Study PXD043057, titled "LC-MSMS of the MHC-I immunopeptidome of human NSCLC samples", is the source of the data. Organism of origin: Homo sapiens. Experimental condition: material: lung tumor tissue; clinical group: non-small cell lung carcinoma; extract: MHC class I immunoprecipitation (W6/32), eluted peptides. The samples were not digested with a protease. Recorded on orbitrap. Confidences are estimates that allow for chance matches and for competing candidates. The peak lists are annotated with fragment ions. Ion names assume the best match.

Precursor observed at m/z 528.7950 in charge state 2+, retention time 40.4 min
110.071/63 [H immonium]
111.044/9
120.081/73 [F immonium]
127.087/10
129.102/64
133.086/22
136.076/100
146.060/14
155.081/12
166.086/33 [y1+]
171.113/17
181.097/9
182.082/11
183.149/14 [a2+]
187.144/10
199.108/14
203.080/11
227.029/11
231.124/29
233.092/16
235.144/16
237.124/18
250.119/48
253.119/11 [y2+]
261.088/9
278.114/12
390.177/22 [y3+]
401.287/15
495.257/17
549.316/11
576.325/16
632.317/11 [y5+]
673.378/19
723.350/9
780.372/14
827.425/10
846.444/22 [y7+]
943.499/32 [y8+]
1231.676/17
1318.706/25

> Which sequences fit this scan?
LPTINKHSF
Confidence in the match: 99%
Also possible: none close

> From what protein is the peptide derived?
Ral GTPase-activating protein subunit beta (RALGAPB, Q86X10), residues 937 to 945.

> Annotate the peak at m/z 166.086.
Ion y1+ is the peak at m/z 166.086: the last residue (F), charge 1+.

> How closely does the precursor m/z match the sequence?
Calculated m/z 528.7955 implies an error of -0.9 ppm.

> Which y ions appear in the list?
y1, y2, y3, y5, y7 and y8.